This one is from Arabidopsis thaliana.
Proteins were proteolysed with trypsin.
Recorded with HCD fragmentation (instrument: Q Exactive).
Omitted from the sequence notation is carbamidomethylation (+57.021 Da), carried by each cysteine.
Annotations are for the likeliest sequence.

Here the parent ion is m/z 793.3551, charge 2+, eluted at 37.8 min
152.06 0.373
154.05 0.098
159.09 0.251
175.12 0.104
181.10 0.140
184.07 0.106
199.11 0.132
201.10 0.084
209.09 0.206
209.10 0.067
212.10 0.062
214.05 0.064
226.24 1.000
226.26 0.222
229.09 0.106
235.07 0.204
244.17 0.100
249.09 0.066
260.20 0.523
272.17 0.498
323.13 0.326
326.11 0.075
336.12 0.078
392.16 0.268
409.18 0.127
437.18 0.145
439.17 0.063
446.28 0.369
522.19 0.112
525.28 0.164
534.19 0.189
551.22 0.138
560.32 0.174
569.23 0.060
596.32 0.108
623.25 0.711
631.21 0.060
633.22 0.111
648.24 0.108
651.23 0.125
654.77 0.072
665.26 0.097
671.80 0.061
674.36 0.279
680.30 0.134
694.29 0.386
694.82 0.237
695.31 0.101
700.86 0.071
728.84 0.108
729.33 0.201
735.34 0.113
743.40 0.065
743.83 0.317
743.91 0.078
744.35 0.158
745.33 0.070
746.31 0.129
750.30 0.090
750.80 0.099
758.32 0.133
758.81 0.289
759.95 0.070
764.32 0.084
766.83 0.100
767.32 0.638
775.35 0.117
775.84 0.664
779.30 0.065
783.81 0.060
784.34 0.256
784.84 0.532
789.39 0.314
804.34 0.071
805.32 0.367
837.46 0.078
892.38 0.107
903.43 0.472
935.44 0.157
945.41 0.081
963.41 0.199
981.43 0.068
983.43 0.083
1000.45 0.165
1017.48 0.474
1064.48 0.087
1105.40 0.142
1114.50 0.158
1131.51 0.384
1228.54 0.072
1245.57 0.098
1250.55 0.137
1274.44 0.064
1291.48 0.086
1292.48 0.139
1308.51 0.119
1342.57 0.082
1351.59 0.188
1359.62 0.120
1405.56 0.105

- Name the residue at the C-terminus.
  K (lysine).

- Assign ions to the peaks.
  y2 +LK	260.20
y3 +W	446.28
y4 +N	560.32
y5 +N	674.36
y6 +D	789.39
y7 +N	903.43
y8 +N	1017.48
y9 +N	1131.51
y10 +N	1245.57
y11 +N	1359.62
y11^2+	680.30
y12^2+ +P	728.84
b5	569.23
y8-NH3	1000.45
y9-NH3	1114.50
y10-NH3	1228.54
y11-NH3	1342.57
y11-NH3^2+	671.80
b2-H2O	209.09
b3-H2O	323.13
b4-H2O	437.18
b5-H2O	551.22
b6-H2O	665.26
b7-H2O	779.30
b11-H2O	1308.51
a2	199.11
precursor-H2O^2+	784.34
precursor-NH3^2+	784.84
imm W	159.09

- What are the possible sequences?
  1. EPNNNNNDNNWLK (99%)

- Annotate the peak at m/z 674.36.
  The signal at m/z 674.36 corresponds to y5, namely the last 5 residues (NNWLK), charge 1+.